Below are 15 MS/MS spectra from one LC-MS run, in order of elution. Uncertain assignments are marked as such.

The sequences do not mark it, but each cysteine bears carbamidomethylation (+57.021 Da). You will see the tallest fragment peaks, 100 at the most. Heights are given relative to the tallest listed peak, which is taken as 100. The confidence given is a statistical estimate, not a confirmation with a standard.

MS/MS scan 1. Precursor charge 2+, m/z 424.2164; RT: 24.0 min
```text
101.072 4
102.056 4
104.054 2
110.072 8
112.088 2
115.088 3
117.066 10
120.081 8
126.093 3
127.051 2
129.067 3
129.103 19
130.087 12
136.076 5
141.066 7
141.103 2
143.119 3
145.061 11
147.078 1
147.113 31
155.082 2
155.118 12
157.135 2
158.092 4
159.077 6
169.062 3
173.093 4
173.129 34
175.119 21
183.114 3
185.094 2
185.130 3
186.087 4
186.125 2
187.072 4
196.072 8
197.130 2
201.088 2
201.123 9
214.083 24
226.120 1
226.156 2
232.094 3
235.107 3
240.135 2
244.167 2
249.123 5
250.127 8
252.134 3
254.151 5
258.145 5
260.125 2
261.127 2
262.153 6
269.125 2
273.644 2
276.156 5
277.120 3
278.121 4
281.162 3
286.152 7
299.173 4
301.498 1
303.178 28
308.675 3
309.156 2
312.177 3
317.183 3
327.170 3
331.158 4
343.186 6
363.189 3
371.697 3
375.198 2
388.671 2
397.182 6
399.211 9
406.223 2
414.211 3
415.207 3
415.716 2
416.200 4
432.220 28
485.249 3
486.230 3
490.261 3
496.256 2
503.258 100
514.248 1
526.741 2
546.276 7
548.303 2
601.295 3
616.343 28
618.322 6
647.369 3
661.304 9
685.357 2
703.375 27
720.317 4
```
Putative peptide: GSSLAEQR
Confidence: 0.90
Explained intensity: 55%
Order taken from the database: G1-S2
Fragment matches: immonium Q at 101.072, immonium E at 102.056, immonium R-NH3 at 112.088, a2 at 117.066, b2-H2O at 127.051, b2 at 145.061, int. LA-CO at 157.135, y1-NH3 at 158.092, int. AE-CO at 173.093, int. SL-CO at 173.129, y1 at 175.119, int. SL-H2O at 183.114, int. LA at 185.130, int. AE at 201.088, int. SL at 201.123, b3-H2O at 214.083, b3 at 232.094, y4(2+) at 252.134, y2-NH3 at 286.152, y2 at 303.178, y5(2+) at 308.675, b4-H2O at 327.170, y6-H2O(2+) at 343.186, y3-H2O at 414.211, y3 at 432.220, y4-H2O at 485.249, y4-NH3 at 486.230, y4 at 503.258, y5 at 616.343, y6-H2O at 685.357, y6 at 703.375

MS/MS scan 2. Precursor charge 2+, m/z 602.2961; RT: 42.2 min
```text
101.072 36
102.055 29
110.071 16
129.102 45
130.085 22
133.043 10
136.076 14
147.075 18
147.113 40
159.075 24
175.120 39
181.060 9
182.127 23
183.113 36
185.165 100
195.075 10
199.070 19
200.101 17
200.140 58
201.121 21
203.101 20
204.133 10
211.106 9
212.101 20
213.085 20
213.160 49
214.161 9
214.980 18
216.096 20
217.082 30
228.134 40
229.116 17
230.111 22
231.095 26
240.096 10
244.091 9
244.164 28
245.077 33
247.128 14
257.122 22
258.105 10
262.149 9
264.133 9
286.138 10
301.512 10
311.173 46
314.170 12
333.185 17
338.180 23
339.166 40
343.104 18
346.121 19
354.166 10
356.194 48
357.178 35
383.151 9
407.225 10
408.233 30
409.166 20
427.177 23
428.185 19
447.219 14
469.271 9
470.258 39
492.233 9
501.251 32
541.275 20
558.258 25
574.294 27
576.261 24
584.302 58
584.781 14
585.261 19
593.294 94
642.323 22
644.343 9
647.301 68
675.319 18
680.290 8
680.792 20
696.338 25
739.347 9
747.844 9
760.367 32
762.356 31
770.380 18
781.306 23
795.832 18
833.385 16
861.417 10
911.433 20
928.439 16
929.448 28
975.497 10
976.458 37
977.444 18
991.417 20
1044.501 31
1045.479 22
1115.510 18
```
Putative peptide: QVDTLAEENGK
Confidence: 0.95
Explained intensity: 23%
Order taken from the database: Q1-V2, D3-L5, E8-N9
Fragment matches: a1 at 101.072, immonium E at 102.055, y1-H2O at 129.102, y1-NH3 at 130.085, y1 at 147.113, a2 at 200.140, y2 at 204.133, b2-NH3 at 211.106, b2 at 228.134, int. LAE at 314.170, y4 at 447.219, y5 at 576.261, prec-H2O(2+) at 593.294, y6 at 647.301, y9 at 976.458

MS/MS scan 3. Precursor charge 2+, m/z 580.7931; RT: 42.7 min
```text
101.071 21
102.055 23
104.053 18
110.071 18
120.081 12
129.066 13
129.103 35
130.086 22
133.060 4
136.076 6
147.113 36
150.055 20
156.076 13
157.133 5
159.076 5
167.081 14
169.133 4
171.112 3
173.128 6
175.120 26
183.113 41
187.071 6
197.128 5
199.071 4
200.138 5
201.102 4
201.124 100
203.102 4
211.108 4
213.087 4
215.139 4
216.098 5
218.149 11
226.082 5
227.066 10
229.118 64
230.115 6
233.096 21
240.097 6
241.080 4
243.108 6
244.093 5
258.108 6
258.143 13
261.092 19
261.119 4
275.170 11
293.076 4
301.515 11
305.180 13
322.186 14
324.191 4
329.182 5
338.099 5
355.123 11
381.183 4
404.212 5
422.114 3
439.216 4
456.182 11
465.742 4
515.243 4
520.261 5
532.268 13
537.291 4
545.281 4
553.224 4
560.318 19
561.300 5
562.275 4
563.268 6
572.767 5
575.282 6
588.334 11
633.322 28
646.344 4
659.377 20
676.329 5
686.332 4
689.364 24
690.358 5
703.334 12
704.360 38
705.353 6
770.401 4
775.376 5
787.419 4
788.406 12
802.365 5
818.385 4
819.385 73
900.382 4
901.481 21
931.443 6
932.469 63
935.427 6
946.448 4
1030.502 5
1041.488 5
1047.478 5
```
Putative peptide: EVLDATQEQK
Confidence: 0.99
Explained intensity: 48%
Order taken from the database: E1-V2
Fragment matches: immonium Q at 101.071, a1 at 102.055, y1-H2O at 129.103, y1-NH3 at 130.086, y1 at 147.113, int. DA-CO at 159.076, int. DA at 187.071, a2 at 201.124, b2-H2O at 211.108, b2 at 229.118, int. TQ at 230.115, int. QE-H2O at 240.097, int. QE at 258.108, y2-NH3 at 258.143, y2 at 275.170, b3-H2O at 324.191, y3 at 404.212, b4-H2O at 439.216, y4-NH3 at 515.243, y4 at 532.268, y5 at 633.322, y6 at 704.360, y7-NH3 at 802.365, y7 at 819.385, y8 at 932.469

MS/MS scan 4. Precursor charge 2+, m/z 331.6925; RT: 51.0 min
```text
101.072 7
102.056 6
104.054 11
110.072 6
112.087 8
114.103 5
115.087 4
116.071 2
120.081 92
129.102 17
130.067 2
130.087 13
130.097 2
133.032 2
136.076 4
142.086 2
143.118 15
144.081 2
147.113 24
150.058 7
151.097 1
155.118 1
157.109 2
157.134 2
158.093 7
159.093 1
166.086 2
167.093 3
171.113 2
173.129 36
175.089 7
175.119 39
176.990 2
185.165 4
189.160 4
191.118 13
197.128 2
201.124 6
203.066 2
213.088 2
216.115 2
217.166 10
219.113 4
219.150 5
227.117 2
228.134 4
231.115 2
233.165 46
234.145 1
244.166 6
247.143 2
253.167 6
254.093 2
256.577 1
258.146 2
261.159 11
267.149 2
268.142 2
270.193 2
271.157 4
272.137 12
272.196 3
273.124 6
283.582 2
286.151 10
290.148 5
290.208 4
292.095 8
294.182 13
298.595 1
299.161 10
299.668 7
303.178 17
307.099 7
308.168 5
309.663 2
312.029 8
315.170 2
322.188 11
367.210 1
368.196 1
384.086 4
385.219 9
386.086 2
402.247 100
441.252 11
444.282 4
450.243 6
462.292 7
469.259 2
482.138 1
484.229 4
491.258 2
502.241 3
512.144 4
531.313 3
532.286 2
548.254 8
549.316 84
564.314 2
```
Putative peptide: no peptide assigned

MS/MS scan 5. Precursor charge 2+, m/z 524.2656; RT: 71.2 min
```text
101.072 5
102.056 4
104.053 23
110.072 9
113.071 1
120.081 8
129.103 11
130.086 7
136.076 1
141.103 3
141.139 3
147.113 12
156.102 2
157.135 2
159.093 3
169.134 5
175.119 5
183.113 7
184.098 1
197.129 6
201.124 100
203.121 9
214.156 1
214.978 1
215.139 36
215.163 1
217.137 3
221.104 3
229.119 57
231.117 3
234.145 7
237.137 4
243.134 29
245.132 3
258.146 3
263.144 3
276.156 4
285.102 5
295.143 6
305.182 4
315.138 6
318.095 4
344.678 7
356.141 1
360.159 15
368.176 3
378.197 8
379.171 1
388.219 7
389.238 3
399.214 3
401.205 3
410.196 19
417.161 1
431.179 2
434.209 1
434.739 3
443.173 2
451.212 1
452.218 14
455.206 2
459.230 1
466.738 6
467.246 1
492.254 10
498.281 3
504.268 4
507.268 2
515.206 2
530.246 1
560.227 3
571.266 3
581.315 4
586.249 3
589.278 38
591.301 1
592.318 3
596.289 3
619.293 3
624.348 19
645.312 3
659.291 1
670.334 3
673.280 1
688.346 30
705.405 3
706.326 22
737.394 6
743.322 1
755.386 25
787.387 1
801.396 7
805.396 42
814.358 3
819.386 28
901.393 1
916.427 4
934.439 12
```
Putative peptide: LEVSDDLEK
Confidence: 0.99
Explained intensity: 25%
Order taken from the database: none
Fragment matches: immonium E at 102.056, y1-H2O at 129.103, y1-NH3 at 130.086, y1 at 147.113, a2 at 215.139, b2 at 243.134, y2-H2O at 258.146, y2 at 276.156, int. SDD at 318.095, y3 at 389.238, int. VSDD at 417.161, int. EVSD at 431.179, y4 at 504.268, y5 at 619.293, b6 at 659.291, y6 at 706.326, y7-H2O at 787.387, y7 at 805.396, y8-H2O at 916.427, y8 at 934.439

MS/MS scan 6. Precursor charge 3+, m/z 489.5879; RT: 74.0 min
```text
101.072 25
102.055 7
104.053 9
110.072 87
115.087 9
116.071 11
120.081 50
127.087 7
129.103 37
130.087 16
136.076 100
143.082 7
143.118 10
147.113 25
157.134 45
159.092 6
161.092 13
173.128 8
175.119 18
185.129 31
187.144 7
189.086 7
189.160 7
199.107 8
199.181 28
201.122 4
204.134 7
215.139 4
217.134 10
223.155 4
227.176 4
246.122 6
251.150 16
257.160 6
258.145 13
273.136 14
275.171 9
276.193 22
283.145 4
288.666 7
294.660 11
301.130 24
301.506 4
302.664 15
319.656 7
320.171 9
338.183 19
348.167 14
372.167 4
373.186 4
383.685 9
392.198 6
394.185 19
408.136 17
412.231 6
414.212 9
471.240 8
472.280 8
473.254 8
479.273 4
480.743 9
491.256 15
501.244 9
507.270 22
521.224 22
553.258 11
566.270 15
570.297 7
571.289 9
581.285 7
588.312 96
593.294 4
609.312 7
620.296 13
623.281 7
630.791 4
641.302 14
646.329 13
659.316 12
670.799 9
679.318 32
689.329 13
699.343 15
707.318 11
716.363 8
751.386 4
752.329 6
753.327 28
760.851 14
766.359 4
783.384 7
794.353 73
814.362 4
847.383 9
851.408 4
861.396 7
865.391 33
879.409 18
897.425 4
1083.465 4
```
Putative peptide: GQHALPFQPTNTR
Confidence: 0.95
Explained intensity: 28%
Order taken from the database: G1-A4, T10-T12
Fragment matches: immonium Q at 101.072, immonium H at 110.072, immonium F at 120.081, y1 at 175.119, y5(2+) at 294.660, b6(2+) at 302.664, y3-NH3 at 373.186, b4 at 394.185, y4-H2O at 473.254, a5 at 479.273, y8(2+) at 480.743, y4 at 491.256, b5 at 507.270, y5-H2O at 570.297, y5-NH3 at 571.289, y5 at 588.312, y6-NH3 at 699.343, y6 at 716.363, b7 at 751.386

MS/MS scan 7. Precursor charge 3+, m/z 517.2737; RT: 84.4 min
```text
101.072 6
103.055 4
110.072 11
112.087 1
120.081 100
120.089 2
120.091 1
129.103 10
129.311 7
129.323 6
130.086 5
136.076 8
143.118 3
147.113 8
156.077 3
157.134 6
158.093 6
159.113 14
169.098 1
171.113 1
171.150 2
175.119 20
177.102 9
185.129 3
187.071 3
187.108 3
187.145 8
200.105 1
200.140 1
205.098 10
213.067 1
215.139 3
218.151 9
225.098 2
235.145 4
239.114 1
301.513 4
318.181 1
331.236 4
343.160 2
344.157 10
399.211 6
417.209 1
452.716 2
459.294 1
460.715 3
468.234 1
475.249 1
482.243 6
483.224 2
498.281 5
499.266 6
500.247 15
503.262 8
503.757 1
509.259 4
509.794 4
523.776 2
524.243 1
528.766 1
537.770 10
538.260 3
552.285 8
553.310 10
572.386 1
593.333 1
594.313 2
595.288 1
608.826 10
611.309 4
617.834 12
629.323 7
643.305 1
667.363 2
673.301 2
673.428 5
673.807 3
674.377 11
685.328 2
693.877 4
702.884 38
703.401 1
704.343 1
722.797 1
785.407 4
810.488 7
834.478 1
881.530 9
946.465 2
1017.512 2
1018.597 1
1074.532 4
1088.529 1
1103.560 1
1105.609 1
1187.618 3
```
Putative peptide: no reliable match

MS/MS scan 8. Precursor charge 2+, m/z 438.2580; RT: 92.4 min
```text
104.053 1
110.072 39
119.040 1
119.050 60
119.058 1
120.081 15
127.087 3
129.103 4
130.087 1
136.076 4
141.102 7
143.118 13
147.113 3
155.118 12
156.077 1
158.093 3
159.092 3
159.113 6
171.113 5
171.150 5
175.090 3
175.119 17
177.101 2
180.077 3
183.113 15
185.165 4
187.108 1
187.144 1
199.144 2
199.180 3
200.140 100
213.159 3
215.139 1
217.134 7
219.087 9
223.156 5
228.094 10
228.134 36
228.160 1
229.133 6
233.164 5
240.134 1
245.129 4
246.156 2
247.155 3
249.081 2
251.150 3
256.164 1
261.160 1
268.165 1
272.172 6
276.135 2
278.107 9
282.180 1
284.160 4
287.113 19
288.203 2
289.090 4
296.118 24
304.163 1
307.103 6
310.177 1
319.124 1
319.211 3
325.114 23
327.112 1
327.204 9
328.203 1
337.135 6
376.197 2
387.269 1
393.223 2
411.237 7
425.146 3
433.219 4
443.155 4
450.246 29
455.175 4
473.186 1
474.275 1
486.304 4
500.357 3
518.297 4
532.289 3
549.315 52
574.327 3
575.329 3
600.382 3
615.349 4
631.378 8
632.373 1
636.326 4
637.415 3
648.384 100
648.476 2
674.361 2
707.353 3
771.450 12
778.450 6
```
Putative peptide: NIVVGFAR
Confidence: 0.95
Explained intensity: 47%
Order taken from the database: N1-I2
Fragment matches: immonium F at 120.081, y1-NH3 at 158.093, int. VV-CO at 171.150, y1 at 175.119, int. IV-CO at 185.165, int. VV at 199.144, a2 at 200.140, int. IV at 213.159, b2 at 228.134, y2-NH3 at 229.133, y2 at 246.156, int. VVG at 256.164, int. GFA at 276.135, int. VGF at 304.163, b3-NH3 at 310.177, b3 at 327.204, y3-NH3 at 376.197, y3 at 393.223, y4-NH3 at 433.219, y4 at 450.246, y5-NH3 at 532.289, y5 at 549.315, y6 at 648.384

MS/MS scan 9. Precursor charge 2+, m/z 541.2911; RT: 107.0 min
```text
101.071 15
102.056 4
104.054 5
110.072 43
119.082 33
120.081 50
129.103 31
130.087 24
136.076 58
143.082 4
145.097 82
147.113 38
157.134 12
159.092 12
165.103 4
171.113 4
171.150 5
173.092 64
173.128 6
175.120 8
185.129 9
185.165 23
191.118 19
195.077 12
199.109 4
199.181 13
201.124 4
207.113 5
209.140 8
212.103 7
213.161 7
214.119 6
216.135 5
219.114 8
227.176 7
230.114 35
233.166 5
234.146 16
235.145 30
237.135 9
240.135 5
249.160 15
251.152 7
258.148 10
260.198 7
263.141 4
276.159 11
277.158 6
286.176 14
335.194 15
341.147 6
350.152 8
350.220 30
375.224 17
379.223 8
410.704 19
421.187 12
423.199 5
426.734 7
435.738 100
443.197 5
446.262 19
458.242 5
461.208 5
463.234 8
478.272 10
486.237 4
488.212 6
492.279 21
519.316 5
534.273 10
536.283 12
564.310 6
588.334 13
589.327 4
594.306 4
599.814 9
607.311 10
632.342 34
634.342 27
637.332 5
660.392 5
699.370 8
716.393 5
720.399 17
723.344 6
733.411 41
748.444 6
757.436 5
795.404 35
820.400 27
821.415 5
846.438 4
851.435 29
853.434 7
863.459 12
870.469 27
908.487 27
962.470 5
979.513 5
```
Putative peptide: TALYWAVEK as its M+1 isotope
Confidence: 0.90
Explained intensity: 33%
Order taken from the database: T1-A2
Fragment matches: immonium E at 102.056, y1-H2O at 129.103, y1-NH3 at 130.087, immonium Y at 136.076, a2 at 145.097, y1 at 147.113, immonium W at 159.092, b2 at 173.092, y2-H2O at 258.148, y2 at 276.159, b3 at 286.176, y3 at 375.224, int. YWA at 421.187, y4 at 446.262, int. LYW at 463.234, int. WAVE at 486.237, int. ALYW at 534.273, y5 at 632.342, y6 at 795.404, y7 at 908.487

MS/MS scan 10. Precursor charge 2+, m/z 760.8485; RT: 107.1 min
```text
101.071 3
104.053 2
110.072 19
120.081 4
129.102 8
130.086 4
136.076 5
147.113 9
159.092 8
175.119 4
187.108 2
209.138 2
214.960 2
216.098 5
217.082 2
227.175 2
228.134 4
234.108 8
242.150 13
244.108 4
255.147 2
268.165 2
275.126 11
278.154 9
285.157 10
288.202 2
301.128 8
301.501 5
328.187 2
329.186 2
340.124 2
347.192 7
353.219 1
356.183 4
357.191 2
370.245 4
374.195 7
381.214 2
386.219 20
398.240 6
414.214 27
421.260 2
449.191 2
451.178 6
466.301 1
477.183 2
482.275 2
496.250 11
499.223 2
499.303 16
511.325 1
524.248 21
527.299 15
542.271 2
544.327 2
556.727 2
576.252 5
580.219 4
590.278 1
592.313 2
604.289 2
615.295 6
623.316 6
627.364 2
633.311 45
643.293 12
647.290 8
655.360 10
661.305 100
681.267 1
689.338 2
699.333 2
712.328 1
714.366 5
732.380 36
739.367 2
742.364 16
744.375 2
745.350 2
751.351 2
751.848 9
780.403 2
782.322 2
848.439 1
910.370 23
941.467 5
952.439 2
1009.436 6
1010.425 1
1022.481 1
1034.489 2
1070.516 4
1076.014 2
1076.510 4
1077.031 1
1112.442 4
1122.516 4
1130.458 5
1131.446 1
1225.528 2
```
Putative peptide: none found

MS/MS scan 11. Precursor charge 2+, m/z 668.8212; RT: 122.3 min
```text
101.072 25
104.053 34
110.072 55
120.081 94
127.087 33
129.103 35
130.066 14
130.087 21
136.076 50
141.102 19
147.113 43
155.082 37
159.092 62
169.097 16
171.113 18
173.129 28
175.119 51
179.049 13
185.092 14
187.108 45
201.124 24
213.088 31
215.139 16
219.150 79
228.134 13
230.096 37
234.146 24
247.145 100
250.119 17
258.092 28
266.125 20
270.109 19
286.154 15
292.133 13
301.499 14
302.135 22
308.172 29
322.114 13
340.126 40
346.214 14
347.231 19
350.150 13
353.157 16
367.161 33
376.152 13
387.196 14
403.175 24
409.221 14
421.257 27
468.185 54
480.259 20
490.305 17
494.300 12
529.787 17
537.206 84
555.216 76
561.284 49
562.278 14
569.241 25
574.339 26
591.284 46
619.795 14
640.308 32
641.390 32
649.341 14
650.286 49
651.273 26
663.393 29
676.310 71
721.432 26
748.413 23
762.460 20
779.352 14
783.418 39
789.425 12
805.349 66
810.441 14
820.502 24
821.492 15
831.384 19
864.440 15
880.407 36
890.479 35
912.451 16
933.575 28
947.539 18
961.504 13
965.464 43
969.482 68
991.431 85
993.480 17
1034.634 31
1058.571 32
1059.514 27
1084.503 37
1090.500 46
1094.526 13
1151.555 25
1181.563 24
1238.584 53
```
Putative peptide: VFVWEDGTPMR
Confidence: 0.90
Explained intensity: 25%
Order taken from the database: V1-F2, G7-M10
Fragment matches: immonium M at 104.053, immonium F at 120.081, immonium W at 159.092, y1 at 175.119, a2 at 219.150, b2 at 247.145, b3 at 346.214, y7(2+) at 403.175, y5 at 561.284, y6 at 676.310, y7 at 805.349, y8 at 991.431, y9 at 1090.500

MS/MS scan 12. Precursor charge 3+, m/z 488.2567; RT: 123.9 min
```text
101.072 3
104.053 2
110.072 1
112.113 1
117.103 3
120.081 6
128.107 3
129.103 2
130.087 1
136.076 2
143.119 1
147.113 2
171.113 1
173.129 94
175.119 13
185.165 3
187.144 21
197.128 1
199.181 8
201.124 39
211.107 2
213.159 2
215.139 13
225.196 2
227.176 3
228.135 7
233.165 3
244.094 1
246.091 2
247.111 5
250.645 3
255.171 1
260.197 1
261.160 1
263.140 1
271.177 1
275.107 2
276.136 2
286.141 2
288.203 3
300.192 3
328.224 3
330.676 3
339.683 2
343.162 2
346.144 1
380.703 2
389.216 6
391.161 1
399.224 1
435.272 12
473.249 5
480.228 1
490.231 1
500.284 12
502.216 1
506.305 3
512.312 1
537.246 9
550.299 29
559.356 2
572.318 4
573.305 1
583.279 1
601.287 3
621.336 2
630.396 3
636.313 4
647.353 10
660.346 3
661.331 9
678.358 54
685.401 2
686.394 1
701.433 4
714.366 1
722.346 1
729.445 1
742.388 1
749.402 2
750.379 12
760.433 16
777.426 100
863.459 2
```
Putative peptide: unassigned

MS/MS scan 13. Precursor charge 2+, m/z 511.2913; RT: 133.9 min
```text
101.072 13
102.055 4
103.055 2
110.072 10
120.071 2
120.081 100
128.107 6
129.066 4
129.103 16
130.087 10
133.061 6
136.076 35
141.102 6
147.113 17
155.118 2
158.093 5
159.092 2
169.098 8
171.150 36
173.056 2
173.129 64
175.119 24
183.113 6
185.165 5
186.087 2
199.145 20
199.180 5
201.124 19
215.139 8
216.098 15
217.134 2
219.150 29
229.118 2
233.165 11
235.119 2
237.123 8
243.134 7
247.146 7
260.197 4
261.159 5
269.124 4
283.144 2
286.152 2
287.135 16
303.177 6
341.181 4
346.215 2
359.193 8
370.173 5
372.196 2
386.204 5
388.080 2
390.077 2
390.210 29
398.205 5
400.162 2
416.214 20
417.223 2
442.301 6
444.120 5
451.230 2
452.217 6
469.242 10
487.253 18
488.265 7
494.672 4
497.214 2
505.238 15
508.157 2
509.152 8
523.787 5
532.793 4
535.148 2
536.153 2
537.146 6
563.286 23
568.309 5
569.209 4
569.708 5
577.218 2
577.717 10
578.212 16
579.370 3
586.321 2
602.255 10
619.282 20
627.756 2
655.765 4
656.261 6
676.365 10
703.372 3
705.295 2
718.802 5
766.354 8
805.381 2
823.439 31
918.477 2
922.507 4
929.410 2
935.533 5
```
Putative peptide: VVFIFGPDK
Confidence: 0.95
Explained intensity: 32%
Order taken from the database: P7-D8
Fragment matches: immonium F at 120.081, y1-H2O at 129.103, y1-NH3 at 130.087, y1 at 147.113, a2 at 171.150, b2 at 199.145, y3-H2O at 341.181, b3 at 346.215, y3 at 359.193, y4-H2O at 398.205, y4 at 416.214, y5 at 563.286, y6 at 676.365, y7 at 823.439, y8 at 922.507

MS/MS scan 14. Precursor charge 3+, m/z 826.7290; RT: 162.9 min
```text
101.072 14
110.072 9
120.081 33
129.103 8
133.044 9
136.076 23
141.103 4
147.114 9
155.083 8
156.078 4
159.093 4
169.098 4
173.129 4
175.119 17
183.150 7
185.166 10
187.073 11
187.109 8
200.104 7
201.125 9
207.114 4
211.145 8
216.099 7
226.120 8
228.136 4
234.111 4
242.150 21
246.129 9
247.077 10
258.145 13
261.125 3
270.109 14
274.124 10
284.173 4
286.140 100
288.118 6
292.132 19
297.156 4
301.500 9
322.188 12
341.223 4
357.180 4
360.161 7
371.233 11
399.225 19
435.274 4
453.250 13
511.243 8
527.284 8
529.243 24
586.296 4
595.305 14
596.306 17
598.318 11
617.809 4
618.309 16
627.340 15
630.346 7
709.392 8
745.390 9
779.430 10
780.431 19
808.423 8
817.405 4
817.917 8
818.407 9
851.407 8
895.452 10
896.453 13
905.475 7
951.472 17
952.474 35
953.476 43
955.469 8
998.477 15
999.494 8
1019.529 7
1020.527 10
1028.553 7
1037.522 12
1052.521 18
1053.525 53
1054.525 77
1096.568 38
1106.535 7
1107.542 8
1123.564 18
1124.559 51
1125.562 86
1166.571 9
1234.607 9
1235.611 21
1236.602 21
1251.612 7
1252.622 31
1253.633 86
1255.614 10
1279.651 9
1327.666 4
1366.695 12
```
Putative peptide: no reliable match
Part of the spectrum fits: ADVIQATGDAICIFR, 2+, precursor 825.42. Ions: y1 at 175.119, b2 at 187.073, b3 at 286.140, y2 at 322.188, b4 at 399.225, y3 at 435.274, b5 at 527.284, y4 at 595.305, b6 at 598.318, y8 at 951.472, y9 at 1052.521, y11 at 1251.612

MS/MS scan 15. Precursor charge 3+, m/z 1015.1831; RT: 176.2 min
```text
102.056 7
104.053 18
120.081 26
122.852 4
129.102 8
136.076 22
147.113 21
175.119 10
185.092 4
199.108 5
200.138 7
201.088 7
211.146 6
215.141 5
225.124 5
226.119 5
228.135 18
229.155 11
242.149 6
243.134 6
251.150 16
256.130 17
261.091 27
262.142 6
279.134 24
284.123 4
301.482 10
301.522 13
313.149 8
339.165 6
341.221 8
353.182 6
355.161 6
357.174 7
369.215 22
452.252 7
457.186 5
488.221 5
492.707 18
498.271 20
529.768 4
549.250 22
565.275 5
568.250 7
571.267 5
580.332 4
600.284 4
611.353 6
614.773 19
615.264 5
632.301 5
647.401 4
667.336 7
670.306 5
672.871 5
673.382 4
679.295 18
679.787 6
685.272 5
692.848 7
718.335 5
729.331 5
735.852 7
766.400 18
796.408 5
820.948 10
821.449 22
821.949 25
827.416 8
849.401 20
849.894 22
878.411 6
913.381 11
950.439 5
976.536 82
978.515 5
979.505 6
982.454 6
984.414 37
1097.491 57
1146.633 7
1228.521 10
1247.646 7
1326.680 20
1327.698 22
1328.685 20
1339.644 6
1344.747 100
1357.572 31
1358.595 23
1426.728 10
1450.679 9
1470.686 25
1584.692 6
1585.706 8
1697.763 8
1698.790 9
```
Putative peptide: no confident match
Part of the spectrum fits: HLEGMSEEAIMELNLPTGIPIVYELDK, 3+, precursor 1014.51. Ions: y1 at 147.113, b2 at 251.150, y2 at 262.142, y6 at 766.400, y8 at 976.536, b9 at 984.414, b10 at 1097.491, y12 at 1344.747, b12 at 1357.572

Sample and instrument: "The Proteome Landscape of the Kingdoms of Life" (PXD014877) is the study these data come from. Conditions of this sample: organism: Gallus gallus; fraction: high-pH fraction 7. Proteolysis was carried out with trypsin. Fragmentation: HCD; instrument: Q Exactive.